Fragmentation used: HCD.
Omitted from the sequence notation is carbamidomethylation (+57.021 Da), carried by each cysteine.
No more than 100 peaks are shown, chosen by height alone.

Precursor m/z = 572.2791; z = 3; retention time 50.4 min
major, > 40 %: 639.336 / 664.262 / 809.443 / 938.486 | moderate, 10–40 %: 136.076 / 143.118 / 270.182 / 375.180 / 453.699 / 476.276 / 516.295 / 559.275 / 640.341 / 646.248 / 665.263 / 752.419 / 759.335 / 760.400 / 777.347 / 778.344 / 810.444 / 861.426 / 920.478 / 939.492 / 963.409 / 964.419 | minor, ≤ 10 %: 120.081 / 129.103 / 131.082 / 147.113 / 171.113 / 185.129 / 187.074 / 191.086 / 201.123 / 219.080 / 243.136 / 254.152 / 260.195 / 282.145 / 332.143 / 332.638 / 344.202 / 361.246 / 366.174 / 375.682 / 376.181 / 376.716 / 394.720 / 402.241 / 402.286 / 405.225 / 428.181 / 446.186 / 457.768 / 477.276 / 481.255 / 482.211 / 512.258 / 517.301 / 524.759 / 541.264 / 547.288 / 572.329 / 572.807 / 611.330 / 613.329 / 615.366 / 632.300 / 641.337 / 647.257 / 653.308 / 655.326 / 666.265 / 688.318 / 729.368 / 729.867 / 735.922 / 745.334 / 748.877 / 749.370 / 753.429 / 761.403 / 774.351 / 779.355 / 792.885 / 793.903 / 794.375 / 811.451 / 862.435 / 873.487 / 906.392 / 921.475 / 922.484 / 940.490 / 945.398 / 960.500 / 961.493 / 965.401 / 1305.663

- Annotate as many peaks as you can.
  m/z 147.113: y1 +K
m/z 260.195: y2 +L
m/z 361.246: y3 +T
m/z 476.276: y4 +D
m/z 639.336: y5 +Y
m/z 752.419: y6 +I
m/z 376.716: y6 2+
m/z 809.443: y7 +G
m/z 405.225: y7 2+
m/z 938.486: y8 +E
m/z 748.877: y13 2+
m/z 219.080: b2 +SM
m/z 664.262: b6
m/z 332.638: b6 2+
m/z 777.347: b7 +I
m/z 906.392: b8 +E
m/z 453.699: b8 2+
m/z 963.409: b9 +G
m/z 482.211: b9 2+
m/z 129.103: y1-H2O
m/z 920.478: y8-H2O
m/z 646.248: b6-H2O
m/z 759.335: b7-H2O
m/z 945.398: b9-H2O
m/z 191.086: a2
m/z 143.118: int(GI-CO)
m/z 171.113: int(GI)
m/z 187.074: int(EG)
m/z 201.123: int(SI)
m/z 243.136: int(IE)
m/z 446.186: int(KDDS)
m/z 136.076: immonium Y
m/z 477.276: y4 13C
m/z 640.341: y5 13C
m/z 647.257: b6-H2O 13C
m/z 665.263: b6 13C
m/z 666.265: b6 13C2
m/z 753.429: y6 13C
m/z 778.344: b7 13C
m/z 810.444: y7 13C
m/z 811.451: y7 13C2
m/z 921.475: y8-H2O 13C
m/z 922.484: y8-H2O 13C2
m/z 939.492: y8 13C
m/z 940.490: y8 13C2
m/z 964.419: b9 13C

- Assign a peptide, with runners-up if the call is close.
  1. SMKDDSIEGIYDTLK, probability 99%

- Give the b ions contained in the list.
  b2, b6, b7, b8 and b9.